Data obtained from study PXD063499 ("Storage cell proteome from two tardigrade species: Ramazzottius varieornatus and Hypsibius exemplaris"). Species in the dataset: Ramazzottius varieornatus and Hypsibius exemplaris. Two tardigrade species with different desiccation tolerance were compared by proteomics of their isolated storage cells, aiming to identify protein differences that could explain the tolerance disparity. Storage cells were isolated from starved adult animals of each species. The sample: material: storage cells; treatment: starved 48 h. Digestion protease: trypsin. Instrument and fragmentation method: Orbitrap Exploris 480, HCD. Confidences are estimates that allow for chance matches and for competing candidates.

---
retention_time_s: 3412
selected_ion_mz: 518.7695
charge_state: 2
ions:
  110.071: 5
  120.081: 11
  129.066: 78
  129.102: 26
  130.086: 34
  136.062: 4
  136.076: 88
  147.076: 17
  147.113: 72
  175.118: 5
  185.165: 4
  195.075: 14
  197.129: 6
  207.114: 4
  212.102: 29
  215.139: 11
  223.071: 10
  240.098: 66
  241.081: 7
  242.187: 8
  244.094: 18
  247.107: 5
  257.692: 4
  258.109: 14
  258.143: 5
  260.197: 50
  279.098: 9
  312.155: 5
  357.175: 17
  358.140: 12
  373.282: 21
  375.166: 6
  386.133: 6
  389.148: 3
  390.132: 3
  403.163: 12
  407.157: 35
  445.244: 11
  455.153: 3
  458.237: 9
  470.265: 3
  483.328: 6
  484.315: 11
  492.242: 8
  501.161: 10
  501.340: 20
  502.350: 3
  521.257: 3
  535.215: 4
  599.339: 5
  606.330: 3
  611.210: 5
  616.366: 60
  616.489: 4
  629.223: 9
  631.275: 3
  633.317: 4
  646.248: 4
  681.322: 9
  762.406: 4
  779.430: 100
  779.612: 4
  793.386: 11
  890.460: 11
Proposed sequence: EQYDQILK
P(correct): 0.99
Modified residues: none
Precursor mass error: +0.7 ppm
Cleavages seen: 6 of 7
Protein match: protein-synthesizing GTPase (RvY_08968-1, A0A1D1V9X0)
Labelled peaks: 129.102 -> y(1)-H2O, 130.086 -> y(1)-NH3, 136.076 -> imm Y, 147.113 -> y(1), 240.098 -> b(2)-H2O, 241.081 -> b(2)-NH3, 242.187 -> y(2)-H2O, 244.094 -> int. DQ, 258.109 -> b(2), 260.197 -> y(2), 279.098 -> int. YD, 357.175 -> int. DQI, 373.282 -> y(3), 403.163 -> b(3)-H2O, 407.157 -> int. QYD, 445.244 -> y(7)-H2O++, 483.328 -> y(4)-H2O, 484.315 -> y(4)-NH3, 501.340 -> y(4), 535.215 -> int. QYDQ, 599.339 -> y(5)-NH3, 616.366 -> y(5), 646.248 -> b(5)-H2O, 762.406 -> y(6)-NH3, 779.430 -> y(6), 890.460 -> y(7)-NH3